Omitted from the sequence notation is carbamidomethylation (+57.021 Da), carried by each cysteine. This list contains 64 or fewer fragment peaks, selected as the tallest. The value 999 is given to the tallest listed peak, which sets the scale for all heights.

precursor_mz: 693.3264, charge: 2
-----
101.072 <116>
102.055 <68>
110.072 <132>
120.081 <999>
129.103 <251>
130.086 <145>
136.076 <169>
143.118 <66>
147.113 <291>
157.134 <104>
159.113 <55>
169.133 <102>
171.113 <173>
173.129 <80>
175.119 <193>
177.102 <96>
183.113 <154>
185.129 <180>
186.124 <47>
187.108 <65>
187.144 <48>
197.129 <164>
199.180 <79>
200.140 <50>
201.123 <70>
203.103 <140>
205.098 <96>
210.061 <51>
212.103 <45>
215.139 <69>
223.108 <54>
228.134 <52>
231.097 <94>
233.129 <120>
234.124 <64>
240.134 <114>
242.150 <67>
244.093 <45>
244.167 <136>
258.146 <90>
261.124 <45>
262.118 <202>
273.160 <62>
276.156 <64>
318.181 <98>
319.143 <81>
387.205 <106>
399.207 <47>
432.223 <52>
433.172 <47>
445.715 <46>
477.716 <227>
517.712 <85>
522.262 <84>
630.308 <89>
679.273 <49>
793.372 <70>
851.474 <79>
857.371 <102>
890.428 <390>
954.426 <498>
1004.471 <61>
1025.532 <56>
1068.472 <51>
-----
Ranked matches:
1. LGFNPYGDM[+15.9949]VEK (confident)
Modifications: oxidation on M9; Precursor neutral mass: 1384.638 Da; Order taken from the database: L1-G2, Y6-D8, M9-V10
Fragment ions:
-----
101.072 <116> <n/a>
102.055 <68> <imm E>
110.072 <132> <n/a>
120.081 <999> <imm F>
129.103 <251> <y1-H2O>
130.086 <145> <y1-NH3>
136.076 <169> <imm Y>
143.118 <66> <a2>
147.113 <291> <y1>
157.134 <104> <n/a>
159.113 <55> <n/a>
169.133 <102> <n/a>
171.113 <173> <b2>
173.129 <80> <n/a>
175.119 <193> <n/a>
177.102 <96> <n/a>
183.113 <154> <n/a>
185.129 <180> <n/a>
186.124 <47> <n/a>
187.108 <65> <n/a>
187.144 <48> <n/a>
197.129 <164> <n/a>
199.180 <79> <n/a>
200.140 <50> <n/a>
201.123 <70> <n/a>
203.103 <140> <n/a>
205.098 <96> <n/a>
210.061 <51> <n/a>
212.103 <45> <n/a>
215.139 <69> <n/a>
223.108 <54> <n/a>
228.134 <52> <n/a>
231.097 <94> <n/a>
233.129 <120> <n/a>
234.124 <64> <n/a>
240.134 <114> <n/a>
242.150 <67> <n/a>
244.093 <45> <n/a>
244.167 <136> <n/a>
258.146 <90> <y2-H2O>
261.124 <45> <n/a>
262.118 <202> <n/a>
273.160 <62> <n/a>
276.156 <64> <y2>
318.181 <98> <b3>
319.143 <81> <internal GFN>
387.205 <106> <n/a>
399.207 <47> <n/a>
432.223 <52> <b4>
433.172 <47> <internal PYGD>
445.715 <46> <y8-CH4SO(2+)>
477.716 <227> <y8(2+)>
517.712 <85> <n/a>
522.262 <84> <y4>
630.308 <89> <y6-CH4SO>
679.273 <49> <internal PYGDM[+15.9949]V>
793.372 <70> <y7-CH4SO>
851.474 <79> <n/a>
857.371 <102> <y7>
890.428 <390> <y8-CH4SO>
954.426 <498> <y8>
1004.471 <61> <y9-CH4SO>
1025.532 <56> <n/a>
1068.472 <51> <y9>
-----

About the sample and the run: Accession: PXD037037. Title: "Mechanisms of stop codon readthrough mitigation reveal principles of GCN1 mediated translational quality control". The study covers Caenorhabditis elegans and Homo sapiens. Proteins were subjected to digestion with trypsin. Precursors were fragmented using HCD; instrument: Q Exactive HF.